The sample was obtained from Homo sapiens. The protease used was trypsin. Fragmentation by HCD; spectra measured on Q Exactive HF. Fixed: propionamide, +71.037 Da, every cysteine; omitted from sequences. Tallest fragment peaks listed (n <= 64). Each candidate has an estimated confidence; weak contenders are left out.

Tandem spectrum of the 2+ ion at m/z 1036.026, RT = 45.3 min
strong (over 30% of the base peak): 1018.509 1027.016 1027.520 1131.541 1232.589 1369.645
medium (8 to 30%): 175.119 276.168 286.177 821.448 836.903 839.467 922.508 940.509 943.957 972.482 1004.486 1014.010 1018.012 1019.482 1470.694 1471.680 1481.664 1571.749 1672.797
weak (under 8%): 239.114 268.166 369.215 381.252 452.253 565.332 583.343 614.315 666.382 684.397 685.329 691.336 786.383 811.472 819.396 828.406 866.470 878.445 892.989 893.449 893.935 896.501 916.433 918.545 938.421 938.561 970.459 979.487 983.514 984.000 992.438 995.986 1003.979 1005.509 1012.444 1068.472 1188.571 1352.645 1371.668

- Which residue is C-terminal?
  R, that is, arginine.

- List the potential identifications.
  1. IATITTTHTPSQQGTQETR, probability 99%

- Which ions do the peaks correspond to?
  175.12 -> y1+ | 239.11 -> int(TH) | 268.17 -> b3-H2O+ | 276.17 -> y2+ | 286.18 -> b3+ | 381.25 -> b4-H2O+ | 583.34 -> b6-H2O+ | 684.40 -> b7-H2O+ | 685.33 -> y12++ | 691.34 -> y6+ | 786.38 -> y14++ | 811.47 -> a8+ | 819.40 -> y7+ | 821.45 -> b8-H2O+ | 836.90 -> y15++ | 839.47 -> b8+ | 893.45 -> y16++ | 922.51 -> b9-H2O+ | 940.51 -> b9+ | 943.96 -> y17++ | 979.49 -> y18++ | 1027.02 -> precursor-H2O++ | 1027.52 -> precursor-NH3++ | 1131.54 -> y10+ | 1232.59 -> y11+ | 1369.65 -> y12+ | 1470.69 -> y13+ | 1571.75 -> y14+ | 1672.80 -> y15+

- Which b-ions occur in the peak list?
  b3, b8 and b9.